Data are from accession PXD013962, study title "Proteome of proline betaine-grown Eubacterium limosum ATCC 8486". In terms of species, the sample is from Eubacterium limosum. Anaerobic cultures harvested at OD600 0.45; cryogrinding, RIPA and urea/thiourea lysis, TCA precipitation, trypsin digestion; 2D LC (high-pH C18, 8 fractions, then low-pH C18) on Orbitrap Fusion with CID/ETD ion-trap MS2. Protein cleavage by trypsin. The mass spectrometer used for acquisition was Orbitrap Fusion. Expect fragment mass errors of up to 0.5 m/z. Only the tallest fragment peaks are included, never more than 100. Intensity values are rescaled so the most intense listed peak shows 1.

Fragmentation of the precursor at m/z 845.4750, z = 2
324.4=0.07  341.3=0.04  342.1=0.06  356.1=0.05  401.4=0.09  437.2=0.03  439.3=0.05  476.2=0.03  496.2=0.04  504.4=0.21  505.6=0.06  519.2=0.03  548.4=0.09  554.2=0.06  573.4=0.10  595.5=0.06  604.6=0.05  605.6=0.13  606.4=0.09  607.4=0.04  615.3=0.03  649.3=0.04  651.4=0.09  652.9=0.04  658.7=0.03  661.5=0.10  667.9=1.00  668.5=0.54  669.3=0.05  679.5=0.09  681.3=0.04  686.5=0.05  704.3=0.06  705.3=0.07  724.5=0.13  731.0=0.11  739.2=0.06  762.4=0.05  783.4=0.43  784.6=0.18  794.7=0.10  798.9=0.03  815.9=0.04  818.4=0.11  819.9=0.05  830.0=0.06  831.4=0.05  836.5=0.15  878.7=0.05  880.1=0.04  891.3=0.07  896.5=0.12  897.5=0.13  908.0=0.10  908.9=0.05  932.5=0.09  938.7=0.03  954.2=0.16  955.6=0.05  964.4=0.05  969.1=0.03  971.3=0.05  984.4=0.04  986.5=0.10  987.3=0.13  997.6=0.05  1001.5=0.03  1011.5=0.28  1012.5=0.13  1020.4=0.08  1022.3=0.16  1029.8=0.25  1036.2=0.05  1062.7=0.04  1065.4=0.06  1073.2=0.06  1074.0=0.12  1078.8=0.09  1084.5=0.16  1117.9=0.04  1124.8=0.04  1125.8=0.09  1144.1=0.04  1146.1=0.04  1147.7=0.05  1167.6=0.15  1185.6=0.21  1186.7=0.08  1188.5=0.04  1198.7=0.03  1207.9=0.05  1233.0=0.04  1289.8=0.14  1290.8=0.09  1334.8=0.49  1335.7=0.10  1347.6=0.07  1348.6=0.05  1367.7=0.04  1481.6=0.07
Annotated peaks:
y3 +PER: 401.4
y5 +GD: 573.4
y6 +L: 686.5
y7 +P: 783.4
y8 +L: 896.5
y9 +D: 1011.5
y10 +L: 1124.8
y12 +PL: 1334.8
y12^2+: 667.9
y13^2+ +L: 724.5
b6: 679.5
b10: 1117.9
b12 +GD: 1289.8
b5-H2O: 548.4
b6-H2O: 661.5
a6: 651.4
parent-H2O^2+: 836.5
y7 13C: 784.6
y9 13C: 1012.5
b12 13C: 1290.8
y12 13C: 1335.7
Assignment: EILPLLDLPLGDPER, 99%
Modifications: none
Chemical formula: C77H128N18O24
Matched intensity: 39%
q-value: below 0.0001